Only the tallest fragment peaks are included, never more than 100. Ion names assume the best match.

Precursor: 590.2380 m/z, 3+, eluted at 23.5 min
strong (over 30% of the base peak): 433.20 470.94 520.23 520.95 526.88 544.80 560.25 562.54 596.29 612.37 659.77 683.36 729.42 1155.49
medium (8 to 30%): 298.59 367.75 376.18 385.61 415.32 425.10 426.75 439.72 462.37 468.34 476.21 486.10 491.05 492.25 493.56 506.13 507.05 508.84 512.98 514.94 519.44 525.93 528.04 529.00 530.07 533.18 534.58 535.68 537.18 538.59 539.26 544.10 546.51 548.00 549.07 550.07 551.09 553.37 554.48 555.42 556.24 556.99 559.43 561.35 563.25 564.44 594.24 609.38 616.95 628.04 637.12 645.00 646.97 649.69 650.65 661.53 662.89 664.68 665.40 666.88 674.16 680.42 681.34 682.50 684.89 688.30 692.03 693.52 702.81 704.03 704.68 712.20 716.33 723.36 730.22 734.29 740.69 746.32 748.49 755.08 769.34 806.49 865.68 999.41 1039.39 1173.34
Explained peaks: 376.18 = y4 | 433.20 = y5 | 596.29 = y6 | 683.36 = y7 | 544.80 = y12(2+) | 681.34 = b8 | 999.41 = b12 | 1173.34 = b14 | 769.34 = b18(2+) | 659.77 = b15-18(2+) | 682.50 = b8 13C
Peptide candidates:
1. [Formyl]-GSSSGGGYSSGSSSYGSGGR (confidence 0.20)
2. GSS[Formyl]SGGGYSSGSSSYGSGGR (confidence 0.05)
3. GS[Formyl]SSGGGYSSGSSSYGSGGR (confidence 0.05)
4. GSSS[Formyl]GGGYSSGSSSYGSGGR (confidence 0.05)

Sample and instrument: Species listed for the study: Mus musculus and Rattus norvegicus. Conditions of this sample: material: brain membrane fraction; treatment: affinity purification with anti-XKR6; method: Orbitrap Elite, CID top10. The protease used was trypsin. Fragment tolerance: 0.5 m/z.